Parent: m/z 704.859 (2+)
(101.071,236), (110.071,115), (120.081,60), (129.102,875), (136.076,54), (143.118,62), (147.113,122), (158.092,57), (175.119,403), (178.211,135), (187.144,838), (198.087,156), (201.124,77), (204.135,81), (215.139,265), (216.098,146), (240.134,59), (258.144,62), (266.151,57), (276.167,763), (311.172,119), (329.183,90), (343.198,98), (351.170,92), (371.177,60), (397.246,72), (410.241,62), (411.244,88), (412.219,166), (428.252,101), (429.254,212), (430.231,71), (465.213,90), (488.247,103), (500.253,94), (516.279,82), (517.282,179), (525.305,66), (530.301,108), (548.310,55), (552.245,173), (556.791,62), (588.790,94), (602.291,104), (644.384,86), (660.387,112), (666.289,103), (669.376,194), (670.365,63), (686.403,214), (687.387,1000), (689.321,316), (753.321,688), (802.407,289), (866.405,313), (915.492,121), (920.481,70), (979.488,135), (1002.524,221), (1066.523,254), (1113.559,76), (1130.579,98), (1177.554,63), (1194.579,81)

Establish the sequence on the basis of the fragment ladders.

Precursor at m/z 704.859 and 2+, hence neutral mass 1407.703 Da.

From a start of water plus a proton (19.018), the y ions read from the C-terminal end:
y1 147.113: +128.095 = K
y2 204.135: +57.022 = G
y3 351.170: +147.035 = M(+15.99)
y4 465.213: +114.043 = N
y5 552.245: +87.032 = S
y6 666.289: +114.044 = N
y7 753.321: +87.032 = S
y8 866.405: +113.084 = L/I
y9 979.488: +113.083 = L/I
y10 1066.523: +87.035 = S
y11 1194.579: +128.056 = Q
MH+ minus the last y ion: 214.13 = a gap (could be L/I + T, in either order)

b ions, from the N-terminus, starting at a proton (1.007):
b2 215.139: +214.132 = a gap (could be L/I + T, in either order)
b3 343.198: +128.059 = Q
b4 430.231: +87.033 = S

These steps get as far as <gap 214.132>QSLLSNSNM[+15.9949]GK, leaving the gaps open. I and L are not distinguished.

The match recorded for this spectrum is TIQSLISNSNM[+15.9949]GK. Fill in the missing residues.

TI accounts for the 214.132 gap (calc. 214.132).
Its calculated mass is 1407.703 Da, and the precursor gives 1407.703.

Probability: 99%
Matched peaks:
- 147.113: y1
- 204.135: y2
- 351.170: y3
- 465.213: y4
- 552.245: y5
- 666.289: y6
- 753.321: y7
- 866.405: y8
- 979.488: y9
- 1066.523: y10
- 1194.579: y11
- 215.139: b2
- 343.198: b3
- 430.231: b4
- 129.102: y1-H2O
- 488.247: y5-CH4SO
- 602.291: y6-CH4SO
- 689.321: y7-CH4SO
- 802.407: y8-CH4SO
- 915.492: y9-CH4SO
- 1002.524: y10-CH4SO
- 1130.579: y11-CH4SO
- 1177.554: y11-NH3
- 588.790: y11-H2O^2
- 412.219: b4-H2O
- 525.305: b5-H2O
- 187.144: a2
- 311.172: int(IQS-H2O)
- 329.183: int(IQS)
- 428.252: int(LISN)
- 101.071: imm. Q